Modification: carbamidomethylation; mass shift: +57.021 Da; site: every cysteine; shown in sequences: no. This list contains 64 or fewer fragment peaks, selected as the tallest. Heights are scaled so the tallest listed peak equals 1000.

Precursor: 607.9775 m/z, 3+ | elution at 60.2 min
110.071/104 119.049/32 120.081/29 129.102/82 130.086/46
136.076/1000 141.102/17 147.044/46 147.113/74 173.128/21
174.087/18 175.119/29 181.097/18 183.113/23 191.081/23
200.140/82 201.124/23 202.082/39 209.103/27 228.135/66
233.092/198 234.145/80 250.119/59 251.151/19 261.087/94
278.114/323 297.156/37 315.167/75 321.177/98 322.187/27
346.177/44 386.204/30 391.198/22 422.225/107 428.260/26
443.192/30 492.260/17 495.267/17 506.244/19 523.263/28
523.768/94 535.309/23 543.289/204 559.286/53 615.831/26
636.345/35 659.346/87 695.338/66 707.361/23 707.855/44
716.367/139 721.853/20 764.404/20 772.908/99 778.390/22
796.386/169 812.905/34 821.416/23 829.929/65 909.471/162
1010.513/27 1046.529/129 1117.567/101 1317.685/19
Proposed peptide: YNINSLAHLTCITSSK (prob. 99%)
Chemical formula: C78H128N22O26S
Monoisotopic mass: 1820.9091 Da
Error: +0.9 ppm
Bonds covered: 15 of 15
Species: Dehalobacter restrictus
Precursor neutral mass: 1820.911 Da
Order not fixed by the main ion series: none
Identified fragments: Imm-H (110.071), y1-H2O (129.102), y1-NH3 (130.086), Imm-Y (136.076), y1 (147.113), internal SL-CO (173.128), internal NS-CO (174.087), internal SL-H2O (183.113), internal NI-CO (200.140), internal SL (201.124), internal NS (202.082), internal AH (209.103), internal NI (228.135), y2 (234.145), a2 (250.119), internal HL (251.151), b2-NH3 (261.087), b2 (278.114), internal INS-H2O (297.156), internal INS (315.167), y3 (321.177), internal LAH (322.187), internal NSLA (386.204), b3 (391.198), y4 (422.225), y9^2 (523.768), y5 (535.309), y10^2 (559.286), y11^2 (615.831), y12^2 (659.346), y6 (695.338), y13-H2O^2 (707.361), y13-NH3^2 (707.855), y13^2 (716.367), y14^2 (772.908), y7 (796.386), y15-NH3^2 (821.416), y15^2 (829.929), y8 (909.471), y9 (1046.529), y10 (1117.567), y12 (1317.685)

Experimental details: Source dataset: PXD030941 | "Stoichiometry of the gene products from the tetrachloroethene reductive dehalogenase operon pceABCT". The sample under study is from Dehalobacter restrictus. Sonication lysis, ultracentrifugation into soluble and membrane fractions, RapiGest, reduction/alkylation, Trypsin/LysC digestion, C18 stage tip; nanoLC C18 150 min gradient on Orbitrap Exploris 480, DDA top10 HCD. The enzyme used for digestion was trypsin. Instrument = Orbitrap Exploris 480; fragmentation = HCD.